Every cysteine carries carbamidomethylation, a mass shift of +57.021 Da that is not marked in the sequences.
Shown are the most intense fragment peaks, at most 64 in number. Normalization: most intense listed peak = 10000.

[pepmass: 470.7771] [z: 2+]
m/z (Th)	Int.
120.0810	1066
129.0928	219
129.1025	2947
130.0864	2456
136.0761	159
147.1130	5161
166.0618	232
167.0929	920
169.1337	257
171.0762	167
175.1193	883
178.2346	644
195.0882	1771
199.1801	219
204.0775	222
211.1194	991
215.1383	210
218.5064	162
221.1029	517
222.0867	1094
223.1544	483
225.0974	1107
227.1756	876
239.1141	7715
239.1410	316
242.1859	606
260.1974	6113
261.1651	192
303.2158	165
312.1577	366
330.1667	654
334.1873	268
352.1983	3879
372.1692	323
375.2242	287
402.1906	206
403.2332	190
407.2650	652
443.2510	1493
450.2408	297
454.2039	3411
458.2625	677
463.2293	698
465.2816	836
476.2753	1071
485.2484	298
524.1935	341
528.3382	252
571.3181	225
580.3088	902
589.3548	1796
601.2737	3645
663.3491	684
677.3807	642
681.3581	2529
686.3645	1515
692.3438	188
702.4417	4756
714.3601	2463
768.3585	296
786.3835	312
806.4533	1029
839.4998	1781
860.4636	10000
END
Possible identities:
1. THLLTDIK | uncertain, 60%
2. THIITDIK | uncertain, 40%
These differ only by I and L, which have the same mass.
Observed mass: 939.540 Da
Explained peaks, assuming the first: 239.1141 is b2; 260.1974 is y2; 147.1130 is y1; 702.4417 is y6; 352.1983 is b3; 129.1025 is y1-H2O; 681.3581 is b6; 130.0864 is y1-NH3; 589.3548 is y5; 839.4998 is y7; 443.2510 is internal LLTD; 476.2753 is y4; 211.1194 is a2; 227.1756 is internal LL; 465.2816 is b4; 663.3491 is b6-H2O; 458.2625 is y4-H2O; 330.1667 is internal LTD; 242.1859 is y2-H2O; 221.1029 is b2-H2O; 312.1577 is internal LTD-H2O; 375.2242 is y3; 334.1873 is b3-H2O; 199.1801 is internal LL-CO; 215.1383 is internal LT

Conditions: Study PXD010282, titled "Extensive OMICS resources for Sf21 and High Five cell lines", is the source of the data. The study covers Spodoptera frugiperda and Trichoplusia ni. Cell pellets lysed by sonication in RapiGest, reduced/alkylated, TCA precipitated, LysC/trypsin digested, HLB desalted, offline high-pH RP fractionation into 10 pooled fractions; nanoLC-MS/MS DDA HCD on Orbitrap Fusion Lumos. The sample: strain: High Five; material: cells; extract: tryptic peptides, high pH reversed-phase prefractionated; method: MaxQuant Andromeda peak list, HCD FTMS. Proteolytic enzyme: trypsin. Note that fragments of known charge are reported as if singly charged.